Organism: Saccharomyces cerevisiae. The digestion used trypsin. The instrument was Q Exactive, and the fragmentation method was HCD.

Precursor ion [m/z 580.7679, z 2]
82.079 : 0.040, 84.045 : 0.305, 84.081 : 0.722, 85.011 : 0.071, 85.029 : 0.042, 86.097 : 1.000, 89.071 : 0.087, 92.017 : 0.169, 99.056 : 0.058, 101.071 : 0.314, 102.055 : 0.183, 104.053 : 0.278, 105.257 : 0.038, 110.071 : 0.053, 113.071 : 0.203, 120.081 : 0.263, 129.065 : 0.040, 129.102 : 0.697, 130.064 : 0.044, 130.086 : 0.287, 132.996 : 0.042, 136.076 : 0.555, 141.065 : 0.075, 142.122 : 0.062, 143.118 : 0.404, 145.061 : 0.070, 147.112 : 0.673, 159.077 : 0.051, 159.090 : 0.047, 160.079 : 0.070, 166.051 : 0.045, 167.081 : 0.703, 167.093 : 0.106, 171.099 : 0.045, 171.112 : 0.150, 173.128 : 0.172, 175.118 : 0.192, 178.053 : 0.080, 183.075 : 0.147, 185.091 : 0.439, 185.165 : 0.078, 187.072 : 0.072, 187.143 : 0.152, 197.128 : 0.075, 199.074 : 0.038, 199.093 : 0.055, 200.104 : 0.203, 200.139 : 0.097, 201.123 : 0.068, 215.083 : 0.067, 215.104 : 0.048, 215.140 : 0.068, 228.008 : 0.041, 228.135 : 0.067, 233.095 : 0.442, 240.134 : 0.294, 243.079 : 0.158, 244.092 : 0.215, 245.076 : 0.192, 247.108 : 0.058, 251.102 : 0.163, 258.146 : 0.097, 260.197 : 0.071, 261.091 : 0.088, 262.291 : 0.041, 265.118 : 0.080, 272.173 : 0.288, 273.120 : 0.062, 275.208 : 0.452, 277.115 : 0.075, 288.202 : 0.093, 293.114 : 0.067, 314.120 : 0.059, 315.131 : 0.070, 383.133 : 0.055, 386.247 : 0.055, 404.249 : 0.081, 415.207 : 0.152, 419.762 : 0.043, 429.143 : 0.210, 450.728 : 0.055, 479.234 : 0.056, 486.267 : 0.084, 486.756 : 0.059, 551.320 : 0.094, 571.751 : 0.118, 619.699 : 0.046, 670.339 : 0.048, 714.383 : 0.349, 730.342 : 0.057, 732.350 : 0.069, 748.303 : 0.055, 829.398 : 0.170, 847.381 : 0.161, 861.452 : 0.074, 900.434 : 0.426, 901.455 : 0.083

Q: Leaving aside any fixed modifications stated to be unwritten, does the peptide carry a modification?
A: Modifications to report: none.

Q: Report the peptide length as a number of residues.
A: A total of 9 residues.

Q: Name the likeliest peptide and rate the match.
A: EMADYFEKK 0.99

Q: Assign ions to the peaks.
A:
- imm. E-H2O, 84.045
- imm. K-NH3, 84.081
- a(1), 102.055
- imm. M, 104.053
- imm. F, 120.081
- y(1)-H2O, 129.102
- y(1)-NH3, 130.086
- imm. Y, 136.076
- y(1), 147.112
- a(2), 233.095
- b(2)-H2O, 243.079
- b(2), 261.091
- y(2), 275.208
- b(3)-H2O, 314.120
- y(3)-H2O, 386.247
- y(3), 404.249
- y(6) 2+, 415.207
- b(4)-H2O, 429.143
- y(7) 2+, 450.728
- y(4), 551.320
- y(5), 714.383
- y(6), 829.398
- y(7), 900.434